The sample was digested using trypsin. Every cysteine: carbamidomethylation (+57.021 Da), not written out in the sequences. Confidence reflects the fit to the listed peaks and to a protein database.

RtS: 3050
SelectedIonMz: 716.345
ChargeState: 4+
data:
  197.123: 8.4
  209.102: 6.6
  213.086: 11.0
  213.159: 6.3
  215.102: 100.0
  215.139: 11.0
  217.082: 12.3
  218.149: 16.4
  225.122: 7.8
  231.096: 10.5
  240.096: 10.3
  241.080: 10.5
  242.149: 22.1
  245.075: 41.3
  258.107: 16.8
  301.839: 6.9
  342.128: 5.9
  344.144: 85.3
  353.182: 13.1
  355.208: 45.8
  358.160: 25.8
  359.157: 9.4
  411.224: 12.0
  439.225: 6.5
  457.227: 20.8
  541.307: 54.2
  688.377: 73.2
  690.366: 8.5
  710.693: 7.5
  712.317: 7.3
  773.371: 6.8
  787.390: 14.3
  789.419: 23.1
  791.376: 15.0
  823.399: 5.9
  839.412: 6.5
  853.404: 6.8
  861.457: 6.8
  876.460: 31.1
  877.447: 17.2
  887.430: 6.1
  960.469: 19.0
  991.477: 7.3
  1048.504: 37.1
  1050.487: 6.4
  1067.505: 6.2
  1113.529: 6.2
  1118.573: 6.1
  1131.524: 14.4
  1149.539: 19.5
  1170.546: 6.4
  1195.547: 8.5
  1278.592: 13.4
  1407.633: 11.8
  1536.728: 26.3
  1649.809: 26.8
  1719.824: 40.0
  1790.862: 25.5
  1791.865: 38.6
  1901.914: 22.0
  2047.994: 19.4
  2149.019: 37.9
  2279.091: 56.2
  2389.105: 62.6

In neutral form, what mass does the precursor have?
Applying (m/z − 1.00728) × 4 yields 2861.351 Da.

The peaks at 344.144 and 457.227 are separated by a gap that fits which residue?
The step is 113.083; leucine or isoleucine (L/I) has residue mass 113.084 and matches it.

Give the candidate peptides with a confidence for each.
VDELQETEQAALKEETGDSTFSVHAK
Probability correct: 0.99
Also possible: none

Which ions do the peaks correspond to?
HA internal	209.10
ET-H2O internal	213.09
b2	215.10
DE-CO internal	217.08
y2	218.15
ET internal	231.10
QE-H2O internal	240.10
LQ internal	242.15
DE internal	245.08
QE internal	258.11
b3	344.14
y3	355.21
DEL internal	358.16
QET internal	359.16
b4	457.23
y5	541.31
y6	688.38
y7	789.42
y8	876.46
y17-NH3++	887.43
y9	991.48
y10	1048.50
y11-H2O	1131.52
y11	1149.54
y12	1278.59
y13	1407.63
y17	1790.86
y17 isotope	1791.87
y18-NH3	1901.91
y19	2047.99
y20	2149.02
y22-NH3	2389.11

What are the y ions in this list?
y2, y3, y5, y6, y7, y8, y9, y10, y11, y12, y13, y17, y19 and y20.

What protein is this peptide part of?
Protein transport protein SEC31 (SMACR_06728, A0A8S8ZL78), residues 668 to 693.